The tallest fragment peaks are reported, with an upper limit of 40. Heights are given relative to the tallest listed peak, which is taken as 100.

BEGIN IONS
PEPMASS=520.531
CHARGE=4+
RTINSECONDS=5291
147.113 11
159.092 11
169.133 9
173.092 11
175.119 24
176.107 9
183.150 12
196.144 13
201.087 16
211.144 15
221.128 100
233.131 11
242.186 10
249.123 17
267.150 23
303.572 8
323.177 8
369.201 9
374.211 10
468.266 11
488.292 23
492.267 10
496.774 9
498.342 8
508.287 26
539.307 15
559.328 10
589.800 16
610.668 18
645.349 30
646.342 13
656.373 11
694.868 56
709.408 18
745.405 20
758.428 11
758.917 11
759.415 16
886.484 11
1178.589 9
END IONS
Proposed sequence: M(+15.99)ILVNHLSYPWGLAVHGR
Estimated confidence: 90%
Molecular formula: C96H147N27O23S | Matched intensity: 17% | Backbone bonds with an ion: 7 of 17 | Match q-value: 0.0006 | Protein: Low-density lipoprotein receptor-related protein 2 (LRP2, F1N6H1) | Protein positions: 1951-1968 | Residues whose order the peaks leave open: M1-L3, V4-Y9, P10-W11, G12-L13, H16-G17
What each peak is: 175.119 [y1], 369.201 [y3], 468.266 [y4], 539.307 [y5], 709.408 [y7], 496.774 [y9(2+)], 374.211 [b3], 233.131 [a2], 159.092 [Imm-W]
Probable co-eluting peptide: TFAEIKPLYEQLHAYVR (4+), giving 249.123 [b2], 508.287 [y4], 645.349 [y5], 758.428 [y6], 886.484 [y7], 1178.589 [y9]

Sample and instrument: Taxon: Bos taurus. Sample conditions: strain: German Holstein; material: kidney cortex and medulla; medium: total mixed ration, 15% crude protein. Proteolysis was carried out with trypsin. Measurements were performed with Q Exactive HF as the instrument.